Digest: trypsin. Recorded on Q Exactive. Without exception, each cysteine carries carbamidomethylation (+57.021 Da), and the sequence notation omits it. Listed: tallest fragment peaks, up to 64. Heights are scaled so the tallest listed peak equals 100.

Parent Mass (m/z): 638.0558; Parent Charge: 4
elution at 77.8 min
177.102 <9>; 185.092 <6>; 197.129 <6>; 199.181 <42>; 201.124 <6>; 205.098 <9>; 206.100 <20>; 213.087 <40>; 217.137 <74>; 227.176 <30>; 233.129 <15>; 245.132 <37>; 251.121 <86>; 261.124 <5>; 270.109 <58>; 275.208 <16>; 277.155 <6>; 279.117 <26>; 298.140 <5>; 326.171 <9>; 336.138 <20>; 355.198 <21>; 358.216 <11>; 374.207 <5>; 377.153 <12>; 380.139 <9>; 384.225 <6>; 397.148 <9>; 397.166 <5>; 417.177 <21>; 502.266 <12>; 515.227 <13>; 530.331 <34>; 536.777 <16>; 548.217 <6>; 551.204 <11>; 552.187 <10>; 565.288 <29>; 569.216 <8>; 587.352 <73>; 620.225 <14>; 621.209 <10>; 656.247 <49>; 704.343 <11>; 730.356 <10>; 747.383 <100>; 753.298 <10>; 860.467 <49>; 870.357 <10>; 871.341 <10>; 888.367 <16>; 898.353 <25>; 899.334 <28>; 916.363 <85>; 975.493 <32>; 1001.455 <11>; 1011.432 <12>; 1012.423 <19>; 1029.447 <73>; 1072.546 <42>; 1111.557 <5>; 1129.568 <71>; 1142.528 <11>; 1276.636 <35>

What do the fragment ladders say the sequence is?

With a charge of 4+, the precursor at m/z 638.0558 amounts to 2548.194 Da as a neutral molecule.

Start at 19.018 (water plus a proton) and follow the y series from the C-terminus:
y2 275.208: +256.190 = tentatively K + K
y ion 530.331: +255.123 = a gap of unknown composition
y ion 587.352: +57.021 = G
y ion 747.383: +160.031 = C(+57.02)
y ion 860.467: +113.084 = L/I
y ion 975.493: +115.026 = D
y ion 1072.546: +97.053 = P
y ion 1129.568: +57.022 = G
y ion 1276.636: +147.068 = F
From the final y ion to the whole peptide (MH+): 1272.57 = a gap of unknown composition

b series, read from the N-terminus, starting from a proton (1.007):
b ion 397.166: +396.159 = a gap of unknown composition
b ion 569.216: +172.050 = a gap that could be D + G
b ion 656.247: +87.031 = S
b ion 753.298: +97.051 = P
b ion 916.363: +163.065 = Y
b ion 1029.447: +113.084 = L/I
b ion 1142.528: +113.081 = L/I

Between the cleavages of b 1142.528 and y 1276.636, by the precursor mass: 131.04 = M

Together the steps give [gap 396.159][gap 172.050]SPYLLMFGPDLCG[gap 255.123][gap 256.190], with each open stretch written as its mass. L stands for leucine or isoleucine, which have the same mass.

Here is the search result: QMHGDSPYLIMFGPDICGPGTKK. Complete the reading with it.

QMH accounts for the 396.159 gap (calc. 396.158).
GD accounts for the 172.050 gap (calc. 172.048).
PGT accounts for the 255.123 gap (calc. 255.122).
KK accounts for the 256.190 gap (calc. 256.190).
Whole peptide: calculated 2548.191 Da, measured 2548.194.

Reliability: high, 99%
Assignments: int. FG-CO 177.102, int. SP 185.092, int. LI-CO 199.181, int. FG 205.098, int. PD 213.087, int. IM-CO 217.137, int. LI 227.176, int. PY-CO 233.129, int. IM 245.132, int. MF-CO 251.121, int. PY 261.124, int. GPD 270.109, y2 275.208, int. YL 277.155, int. MF 279.117, int. PDI 326.171, int. MFG 336.138, int. LIM 358.216, int. PYL 374.207, b7^2 377.153, b3-NH3 380.139, int. PGTK 384.225, int. HGDS 397.148, b3 397.166, int. FGPD 417.177, b9^2 515.227, y5 530.331, y10^2 536.777, b5-H2O 551.204, b5-NH3 552.187, y11^2 565.288, b5 569.216, y6 587.352, b6 656.247, y13^2 704.343, y7-NH3 730.356, y7 747.383, b7 753.298, y8 860.467, a8 888.367, b8-H2O 898.353, b8-NH3 899.334, b8 916.363, y9 975.493, a9 1001.455, b9-H2O 1011.432, b9-NH3 1012.423, b9 1029.447, y10 1072.546, y11-H2O 1111.557, y11 1129.568, b10 1142.528, y12 1276.636